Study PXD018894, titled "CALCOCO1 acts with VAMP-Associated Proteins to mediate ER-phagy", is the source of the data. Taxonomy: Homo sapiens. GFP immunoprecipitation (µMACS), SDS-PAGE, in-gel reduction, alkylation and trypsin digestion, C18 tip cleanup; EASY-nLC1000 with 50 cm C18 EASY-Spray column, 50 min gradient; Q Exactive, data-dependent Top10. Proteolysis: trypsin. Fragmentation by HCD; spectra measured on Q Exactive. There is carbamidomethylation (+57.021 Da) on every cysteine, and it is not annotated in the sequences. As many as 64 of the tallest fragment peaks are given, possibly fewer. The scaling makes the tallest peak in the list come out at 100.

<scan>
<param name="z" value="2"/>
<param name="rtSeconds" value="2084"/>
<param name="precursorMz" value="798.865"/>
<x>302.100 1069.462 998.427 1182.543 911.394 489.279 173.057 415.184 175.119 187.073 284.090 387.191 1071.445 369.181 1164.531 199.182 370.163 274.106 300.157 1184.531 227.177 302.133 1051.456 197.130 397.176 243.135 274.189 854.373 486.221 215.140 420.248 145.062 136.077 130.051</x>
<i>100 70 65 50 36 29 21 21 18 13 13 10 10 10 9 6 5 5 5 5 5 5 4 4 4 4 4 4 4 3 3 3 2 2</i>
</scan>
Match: DGEILASGSM(diox)DNTVR
Certainty: 85%
Could also be: none of these, 15%
Mods: dioxidation on M10; Calculated mass: 1595.7097 Da; Bonds covered: 10 of 14; Protein: Transcription initiation factor TFIID subunit 5 (TAF5, Q15542); Location: 722-736; Taxon: Homo sapiens; Neutral mass: 1595.715 Da; Order not shown by the fragments: D1-G2, S9-D11, N12-T13
Peak identities: b3+ (302.100); y10+ (1069.462); y9+ (998.427); y11+ (1182.543); y8+ (911.394); y4+ (489.279); b2+ (173.057); b4+ (415.184); y1+ (175.119); int GE (187.073); b3-H2O+ (284.090); a4+ (387.191); y11-H2O+ (1164.531); int IL-CO (199.182); a3+ (274.106); int GEI (300.157); int IL (227.177); y10-H2O+ (1051.456); b4-H2O+ (397.176); int EI (243.135); y2+ (274.189); y7+ (854.373); int EI-CO (215.140); a2+ (145.062)